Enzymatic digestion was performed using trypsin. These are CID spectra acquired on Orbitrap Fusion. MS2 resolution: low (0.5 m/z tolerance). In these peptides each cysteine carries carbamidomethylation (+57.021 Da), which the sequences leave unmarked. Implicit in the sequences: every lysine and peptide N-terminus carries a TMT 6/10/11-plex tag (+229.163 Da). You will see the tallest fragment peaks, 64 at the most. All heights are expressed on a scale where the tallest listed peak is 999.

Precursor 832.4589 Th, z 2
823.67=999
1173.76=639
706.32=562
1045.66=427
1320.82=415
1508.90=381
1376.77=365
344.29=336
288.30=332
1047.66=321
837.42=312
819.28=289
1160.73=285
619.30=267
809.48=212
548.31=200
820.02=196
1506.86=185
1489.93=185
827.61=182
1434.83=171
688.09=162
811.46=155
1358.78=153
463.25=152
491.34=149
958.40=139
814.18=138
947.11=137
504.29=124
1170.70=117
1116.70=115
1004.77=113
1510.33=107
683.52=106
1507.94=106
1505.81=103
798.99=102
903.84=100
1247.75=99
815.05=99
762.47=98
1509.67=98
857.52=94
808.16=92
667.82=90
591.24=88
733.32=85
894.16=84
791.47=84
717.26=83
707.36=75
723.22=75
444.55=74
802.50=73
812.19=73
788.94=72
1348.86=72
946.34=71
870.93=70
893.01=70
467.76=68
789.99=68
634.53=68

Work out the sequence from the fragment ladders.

With m/z 832.4589 and charge 2+, the precursor has a neutral mass of 1662.903 Da.

Starting from water plus a proton (19.018), the y series reads from the C-terminus:
y2 288.30: +269.28 = possibly L/I + R (order not shown)
y4 504.29: +215.99 = possibly D + T, or E + S (order not shown)
y? 827.61: +323.32 = possibly C(+57.02) + Y, or H + W (order not shown)
y? 1045.66: +218.05 = possibly A + F, or A + M(+15.99), or M + S (order not shown)
y? 1116.70: +71.04 = A
y? 1173.76: +57.06 = G
y? 1320.82: +147.06 = F
Subtracting the last y ion from MH+: 343.09 = N with the terminal +229.16

We read the b series from the N-terminus, starting from a proton (1.007):
b1 344.29: +343.28 = N with the terminal +229.16
b2 491.34: +147.05 = F
b3 548.31: +56.97 = G
b4 619.30: +70.99 = A
b5 706.32: +87.02 = S
b6 837.42: +131.10 = M
b8 1047.66: +210.24 = possibly L/I + P (order not shown)
b9 1160.73: +113.07 = L/I
b10 1247.75: +87.02 = S
b11 1376.77: +129.02 = E
b12 1489.93: +113.16 = L/I
From the last b ion up to MH+ less water: 155.97 = R

Sequence with mass gaps: NFGASM<gap 210.24>LSELR. Any L could be I.

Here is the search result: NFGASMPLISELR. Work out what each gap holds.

Gap 210.24 -> PL (210.137)
Total: 1662.897 Da calculated, 1662.903 Da from the precursor.

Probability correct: 99%
Annotated peaks: 823.67 precursor-H2O++, 1173.76 y11, 706.32 b5, 1045.66 y9, 1320.82 y12, 1376.77 b11, 344.29 b1, 288.30 y2, 1047.66 b8, 837.42 b6, 1160.73 b9, 619.30 b4, 809.48 a6 or y7-H2O, 548.31 b3, 1489.93 b12, 827.61 y7, 1358.78 b11-H2O, 463.25 a2, 491.34 b2, 504.29 y4, 1116.70 y10, 1247.75 b10, 707.36 b5 M+1, 1348.86 a11